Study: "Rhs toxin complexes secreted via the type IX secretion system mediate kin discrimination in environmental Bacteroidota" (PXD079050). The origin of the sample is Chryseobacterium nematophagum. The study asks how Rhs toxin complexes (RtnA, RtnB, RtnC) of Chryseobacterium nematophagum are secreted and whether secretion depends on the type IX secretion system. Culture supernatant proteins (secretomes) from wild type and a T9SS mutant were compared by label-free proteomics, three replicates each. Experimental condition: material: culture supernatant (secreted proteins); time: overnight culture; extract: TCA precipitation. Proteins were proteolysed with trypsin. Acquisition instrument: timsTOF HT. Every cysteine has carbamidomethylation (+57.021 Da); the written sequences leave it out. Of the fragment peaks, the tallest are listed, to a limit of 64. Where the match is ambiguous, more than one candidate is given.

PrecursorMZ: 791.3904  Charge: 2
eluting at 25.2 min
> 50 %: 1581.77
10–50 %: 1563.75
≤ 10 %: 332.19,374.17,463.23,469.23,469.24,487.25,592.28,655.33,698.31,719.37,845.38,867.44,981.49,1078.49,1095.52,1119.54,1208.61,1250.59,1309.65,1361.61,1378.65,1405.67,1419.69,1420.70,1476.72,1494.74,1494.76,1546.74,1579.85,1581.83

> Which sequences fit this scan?
1) SGQTLNNFKEMQGK - confident

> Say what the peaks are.
332.19 [y3], 463.23 [y4], 592.28 [y5], 867.44 [y7], 981.49 [y8], 1095.52 [y9], 1208.61 [y10], 1309.65 [y11], 655.33 [y11²⁺], 719.37 [y12²⁺], 1494.74 [y13], 374.17 [b4], 487.25 [b5], 1119.54 [b10], 1250.59 [b11], 1378.65 [b12], 1078.49 [y9-NH3], 1419.69 [y12-H2O], 1420.70 [y12-NH3], 1476.72 [y13-H2O], 469.24 [b5-H2O], 698.31 [b7-NH3], 845.38 [b8-NH3], 1361.61 [b12-NH3], 1581.77 [precursor]

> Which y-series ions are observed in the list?
y3, y4, y5, y7, y8, y9, y10, y11, y12 and y13.